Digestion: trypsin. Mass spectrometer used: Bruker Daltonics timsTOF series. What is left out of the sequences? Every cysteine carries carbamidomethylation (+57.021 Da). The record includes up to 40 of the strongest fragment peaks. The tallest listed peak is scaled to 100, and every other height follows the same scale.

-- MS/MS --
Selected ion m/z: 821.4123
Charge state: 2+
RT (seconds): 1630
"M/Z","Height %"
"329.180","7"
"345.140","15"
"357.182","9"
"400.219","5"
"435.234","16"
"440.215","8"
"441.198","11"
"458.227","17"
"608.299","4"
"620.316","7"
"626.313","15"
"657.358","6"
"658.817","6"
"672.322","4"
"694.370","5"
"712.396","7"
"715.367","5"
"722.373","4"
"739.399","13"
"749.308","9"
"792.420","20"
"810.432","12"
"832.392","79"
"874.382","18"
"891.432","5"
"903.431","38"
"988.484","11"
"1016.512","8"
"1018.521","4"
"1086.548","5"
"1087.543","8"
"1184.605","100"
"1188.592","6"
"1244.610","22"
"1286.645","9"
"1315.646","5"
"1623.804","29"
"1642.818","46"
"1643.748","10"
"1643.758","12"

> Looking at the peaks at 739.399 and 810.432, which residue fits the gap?
The peaks are 71.033 apart, matching alanine (A) with residue mass 71.037.

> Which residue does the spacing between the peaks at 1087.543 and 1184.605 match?
The spacing comes out at 97.062. That corresponds to proline (P), residue mass 97.053.

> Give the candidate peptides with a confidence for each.
LNETPALAPDGQPYR
Confidence in the match: very strong
Not ruled out: none found

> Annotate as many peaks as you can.
1184.61 [y11], 832.39 [y7], 903.43 [y8], 792.42 [b8-H2O], 458.23 [b4], 435.23 [y3], 626.31 [b6], 345.14 [int NET], 739.40 [b7], 810.43 [b8], 441.20 [b4-NH3], 357.18 [b3], 1286.65 [b13-H2O], 1016.51 [y9], 440.22 [b4-H2O], 1087.54 [y10], 329.18 [a3], 620.32 [y5], 608.30 [b6-H2O], 722.37 [b7-NH3]

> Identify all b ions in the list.
b3, b4, b6, b7 and b8.

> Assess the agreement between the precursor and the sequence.
By calculation the m/z is 821.4152, which means an error of -3.5 ppm.

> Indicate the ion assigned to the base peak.
At m/z 1184.605: y11, corresponding to the last 11 residues (PALAPDGQPYR), charge 1+.